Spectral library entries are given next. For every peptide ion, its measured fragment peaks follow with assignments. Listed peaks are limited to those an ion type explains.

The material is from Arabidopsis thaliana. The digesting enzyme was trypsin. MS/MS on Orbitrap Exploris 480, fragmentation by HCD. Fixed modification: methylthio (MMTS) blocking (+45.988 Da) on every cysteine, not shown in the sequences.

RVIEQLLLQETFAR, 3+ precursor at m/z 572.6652
120.081	23	F immonium
158.093	14	y1-NH3
175.119	100	y1
393.226	10	y3
494.274	14	y4
498.305	13	b4
623.319	30	y5
626.364	59	b5
711.455	16	a6
739.448	64	b6
751.375	51	y6
824.540	15	a7
852.533	39	b7
864.458	45	y7
977.544	9	y8
Conf.: high, 99%

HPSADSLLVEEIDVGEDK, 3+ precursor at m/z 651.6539
129.102	22	y1-H2O
130.087	8	y1-NH3
147.113	18	y1
185.093	6	int. PS
185.165	10	int. LV-CO
201.124	17	int. SL
213.161	6	int. LV
229.119	26	int. VE
235.120	32	b2
259.093	19	int. EE
262.141	22	y2
354.670	7	b7²⁺
358.162	11	int. VEE
373.173	7	y3-H2O
391.183	7	y3
411.216	9	b8²⁺
448.205	54	y4
547.274	45	y5
577.237	12	b6-H2O
595.247	27	b6
662.300	48	y6
680.342	12	a7
690.322	38	b7-H2O
708.332	90	b7
775.385	40	y7
793.419	16	a8
803.409	18	b8-H2O
821.417	100	b8
886.416	7	y8-H2O
904.426	36	y8
920.484	20	b9
1015.458	15	y9-H2O
1033.472	50	y9
1049.532	8	b10
1132.542	25	y10
1178.568	7	b11
Conf.: high, 99%

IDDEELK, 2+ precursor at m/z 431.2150
129.103	20	y1-H2O
130.087	11	y1-NH3
147.113	26	y1
201.124	19	a2
229.119	9	b2
231.062	7	int. DD
242.186	2	y2-H2O
243.135	2	int. EL
245.077	8	int. DE
259.094	8	int. EE
260.198	25	y2
360.105	15	int. DDE
371.229	7	y3-H2O
374.120	11	int. DEE
389.241	7	y3
489.148	25	int. DDEE
500.273	4	y4-H2O
518.284	13	y4
602.234	4	b5
633.311	30	y5
730.327	4	y6-H2O
748.336	100	y6
Conf.: high, 99%

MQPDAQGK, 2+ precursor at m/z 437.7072
129.103	5	y1-H2O
147.113	2	y1
185.092	2	int. PD-CO
186.125	3	y2-H2O
204.135	9	y2
213.088	6	int. PD
232.112	4	a2
243.081	18	b2-NH3
260.107	21	b2
284.125	9	int. PDA
308.159	17	y6²⁺
314.183	2	y3-H2O
315.167	5	y3-NH3
332.194	7	y3
363.184	7	y7-H2O²⁺
386.205	2	y4-NH3
403.231	23	y4
412.184	17	int. QPDA
469.207	2	int. PDAQG
518.259	13	y5
597.302	3	y6-H2O
598.291	3	y6-NH3
615.312	100	y6
725.357	2	y7-H2O
726.343	9	y7-NH3
Conf.: high, 99%

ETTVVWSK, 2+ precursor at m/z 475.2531
129.103	31	y1-H2O
130.087	15	y1-NH3
147.113	28	y1
159.092	14	W immonium
203.103	22	a2
213.088	15	b2-H2O
216.135	10	y2-H2O
234.145	66	y2
314.136	14	b3-H2O
413.205	12	b4-H2O
420.225	88	y3
519.294	100	y4
618.362	33	y5
719.409	34	y6
Conf.: high, 99%

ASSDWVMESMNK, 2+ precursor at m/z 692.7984
129.103	18	y1-H2O
130.086	4	y1-NH3
131.082	28	a2
141.066	6	b2-H2O
147.113	9	y1
157.061	5	int. SS-H2O
159.077	34	b2
159.092	51	W immonium
175.072	5	int. SS
203.067	5	int. SD
219.081	4	int. SM
228.099	16	b3-H2O
231.117	3	int. VM
244.130	9	y2-NH3
258.161	9	int. WV-CO
261.091	5	int. ME
261.157	29	y2
272.089	6	int. SSD-H2O
274.119	5	int. DW-CO
286.156	7	int. WV
290.099	9	int. SSD
302.115	11	int. DW
330.113	5	int. MES-H2O
343.125	9	b4-H2O
348.124	8	int. MES
361.136	17	b4
371.137	6	int. SDW-H2O
389.146	16	int. SDW
392.197	13	y3
401.183	5	int. DWV
447.194	3	int. VMES
476.179	5	int. SSDW
479.230	40	y4
488.216	4	int. SDWV
519.221	15	a5
529.204	5	b5-H2O
547.214	12	b5
590.262	6	y5-H2O
608.272	30	y5
628.275	3	b6-H2O
646.284	6	b6
721.303	4	y6-H2O
722.289	5	y6-NH3
739.313	100	y6
820.374	4	y7-H2O
838.382	74	y7
1024.462	30	y8
1139.489	16	y9
1226.521	17	y10
1313.556	3	y11
Conf.: high, 99%